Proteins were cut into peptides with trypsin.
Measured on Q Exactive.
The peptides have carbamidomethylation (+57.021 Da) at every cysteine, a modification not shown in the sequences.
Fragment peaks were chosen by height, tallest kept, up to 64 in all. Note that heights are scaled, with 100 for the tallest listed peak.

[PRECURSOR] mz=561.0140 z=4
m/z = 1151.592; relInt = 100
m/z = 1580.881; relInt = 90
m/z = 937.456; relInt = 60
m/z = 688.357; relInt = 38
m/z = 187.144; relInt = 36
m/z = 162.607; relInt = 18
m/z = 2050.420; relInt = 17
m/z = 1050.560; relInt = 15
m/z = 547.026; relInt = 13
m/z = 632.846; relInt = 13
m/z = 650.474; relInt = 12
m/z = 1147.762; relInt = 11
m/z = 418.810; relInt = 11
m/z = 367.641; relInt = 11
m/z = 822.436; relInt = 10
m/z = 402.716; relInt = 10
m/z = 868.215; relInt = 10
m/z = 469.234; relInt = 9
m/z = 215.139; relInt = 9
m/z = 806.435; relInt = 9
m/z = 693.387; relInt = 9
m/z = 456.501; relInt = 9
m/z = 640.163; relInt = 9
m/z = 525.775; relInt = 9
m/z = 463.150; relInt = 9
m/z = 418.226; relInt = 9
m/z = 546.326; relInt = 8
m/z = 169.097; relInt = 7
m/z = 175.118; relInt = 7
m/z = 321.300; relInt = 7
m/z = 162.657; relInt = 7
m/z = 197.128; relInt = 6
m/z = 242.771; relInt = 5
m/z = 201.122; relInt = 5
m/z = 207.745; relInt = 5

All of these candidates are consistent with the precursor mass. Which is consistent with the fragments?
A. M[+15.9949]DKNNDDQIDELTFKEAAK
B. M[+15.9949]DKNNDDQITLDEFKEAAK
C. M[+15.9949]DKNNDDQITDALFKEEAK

B: M[+15.9949]DKNNDDQITLDEFKEAAK. Matches among the b and y ions: 6 for A, 11 for B and 5 for C.

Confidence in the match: 0.99
Annotated peaks: 418.226 [y_4], 546.326 [y_5], 693.387 [y_6], 822.436 [y_7], 937.456 [y_8], 469.234 [y_8 2+], 1050.560 [y_9], 525.775 [y_9 2+], 1151.592 [y_10], 632.846 [y_11 2+], 367.641 [b_6 2+], 201.122 [y_2-NH3], 402.716 [y_7-H2O 2+], 688.357 [y_12-NH3 2+], 187.144 [int. IT-CO], 197.128 [int. IT-H2O], 215.139 [int. IT]